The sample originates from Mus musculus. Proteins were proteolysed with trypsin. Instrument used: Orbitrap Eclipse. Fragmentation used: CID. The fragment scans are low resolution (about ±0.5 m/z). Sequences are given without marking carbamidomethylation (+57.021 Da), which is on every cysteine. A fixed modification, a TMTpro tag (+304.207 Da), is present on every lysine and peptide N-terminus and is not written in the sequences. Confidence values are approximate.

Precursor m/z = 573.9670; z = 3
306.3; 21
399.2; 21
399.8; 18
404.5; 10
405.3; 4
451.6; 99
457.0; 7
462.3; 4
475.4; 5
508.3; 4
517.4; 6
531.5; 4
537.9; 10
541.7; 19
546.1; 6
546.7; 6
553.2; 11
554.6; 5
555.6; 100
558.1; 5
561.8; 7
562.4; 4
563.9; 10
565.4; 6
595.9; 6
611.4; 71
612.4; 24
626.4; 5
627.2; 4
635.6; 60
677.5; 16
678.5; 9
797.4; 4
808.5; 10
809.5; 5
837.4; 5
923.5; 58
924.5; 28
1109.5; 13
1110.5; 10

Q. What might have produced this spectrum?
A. VLCMDWCK
Chance of being right: 0.99

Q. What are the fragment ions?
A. 306.3 (y2++), 399.2 (y3++), 404.5 (b1+ or b4++), 451.6 (y1+), 457.0 (y4++), 462.3 (b5++), 517.4 (b2+), 555.6 (b6++), 611.4 (y2+), 612.4 (y2+ 13C), 626.4 (b7-H2O++), 635.6 (b7++), 677.5 (b3+), 678.5 (b3+ 13C), 797.4 (y3+), 808.5 (b4+), 809.5 (b4+ 13C), 923.5 (b5+), 924.5 (b5+ 13C), 1109.5 (b6+), 1110.5 (b6+ 13C)

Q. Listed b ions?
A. b2, b3, b4, b5, b6 and b7.